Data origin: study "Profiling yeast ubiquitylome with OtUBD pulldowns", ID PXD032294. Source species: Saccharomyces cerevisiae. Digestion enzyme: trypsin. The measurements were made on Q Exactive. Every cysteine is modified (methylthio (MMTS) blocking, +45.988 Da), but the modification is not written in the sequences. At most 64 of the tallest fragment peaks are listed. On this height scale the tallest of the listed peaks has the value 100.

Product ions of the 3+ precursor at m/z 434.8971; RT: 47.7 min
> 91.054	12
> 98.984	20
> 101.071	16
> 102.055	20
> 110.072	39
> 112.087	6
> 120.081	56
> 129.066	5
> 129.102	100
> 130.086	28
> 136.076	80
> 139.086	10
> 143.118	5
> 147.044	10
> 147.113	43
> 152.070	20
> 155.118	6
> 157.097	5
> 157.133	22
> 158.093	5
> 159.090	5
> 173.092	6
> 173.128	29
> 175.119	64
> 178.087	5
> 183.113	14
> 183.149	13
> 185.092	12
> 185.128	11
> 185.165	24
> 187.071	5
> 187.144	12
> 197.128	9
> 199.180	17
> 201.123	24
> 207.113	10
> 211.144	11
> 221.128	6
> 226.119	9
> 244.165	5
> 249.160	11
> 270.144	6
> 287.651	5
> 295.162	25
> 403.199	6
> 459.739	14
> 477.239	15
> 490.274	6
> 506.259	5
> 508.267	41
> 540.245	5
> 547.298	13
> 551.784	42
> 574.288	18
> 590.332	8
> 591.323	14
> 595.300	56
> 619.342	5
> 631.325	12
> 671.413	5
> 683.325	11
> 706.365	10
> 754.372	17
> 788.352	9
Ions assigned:
175.119,y_1+
295.162,y_5++
403.199,y_7++
459.739,y_8++
508.267,y_9++
551.784,y_10++
595.300,y_11++
201.123,b_2+
158.093,y_1-NH3+
183.113,b_2-H2O+
270.144,b_3-H2O+
173.128,a_2+
112.087,R-NH3 immonium
Peptide: LSSPLTDSGNRR
Confidence: 99%
Theoretical neutral mass: 1301.6688 Da | Precursor error: +0.5 ppm | Explained intensity: 29% | Bonds covered: 7 of 11 | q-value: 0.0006 | From protein: tRNA (uracil(54)-C(5))-methyltransferase (TRM2, P33753) | Organism: Saccharomyces cerevisiae | Precursor neutral mass: 1301.669 Da | Stretches of unproven order: T6-D7, S8-R11